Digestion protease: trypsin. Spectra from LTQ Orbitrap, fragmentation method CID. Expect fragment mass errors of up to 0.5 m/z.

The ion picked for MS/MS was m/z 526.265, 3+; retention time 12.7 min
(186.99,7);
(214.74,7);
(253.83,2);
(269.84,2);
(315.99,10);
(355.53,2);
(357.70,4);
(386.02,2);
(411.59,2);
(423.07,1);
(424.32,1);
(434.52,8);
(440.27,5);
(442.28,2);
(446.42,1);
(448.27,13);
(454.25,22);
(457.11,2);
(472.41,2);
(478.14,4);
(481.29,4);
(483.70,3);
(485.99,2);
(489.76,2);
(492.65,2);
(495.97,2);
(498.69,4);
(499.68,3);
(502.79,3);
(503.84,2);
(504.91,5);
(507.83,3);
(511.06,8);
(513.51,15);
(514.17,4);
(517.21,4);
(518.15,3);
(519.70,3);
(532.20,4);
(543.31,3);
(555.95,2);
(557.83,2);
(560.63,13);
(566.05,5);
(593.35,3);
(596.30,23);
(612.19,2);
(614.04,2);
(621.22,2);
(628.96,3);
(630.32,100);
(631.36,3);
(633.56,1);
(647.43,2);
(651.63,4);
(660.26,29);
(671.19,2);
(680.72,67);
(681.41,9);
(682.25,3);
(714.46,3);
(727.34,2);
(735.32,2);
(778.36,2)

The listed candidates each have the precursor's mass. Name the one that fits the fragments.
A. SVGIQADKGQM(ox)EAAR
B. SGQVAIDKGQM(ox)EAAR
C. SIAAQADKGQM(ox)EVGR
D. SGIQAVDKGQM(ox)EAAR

D fits best. Matched ions (b and y): 11 for A, 9 for B, 3 for C and 14 for D.

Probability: 0.99
Fragment annotation: b5 at 457.11, y10^2+ at 560.63, y5 at 593.35, y11^2+ at 596.30, b12^2+ at 630.32, y12^2+ at 660.26, b7 at 671.19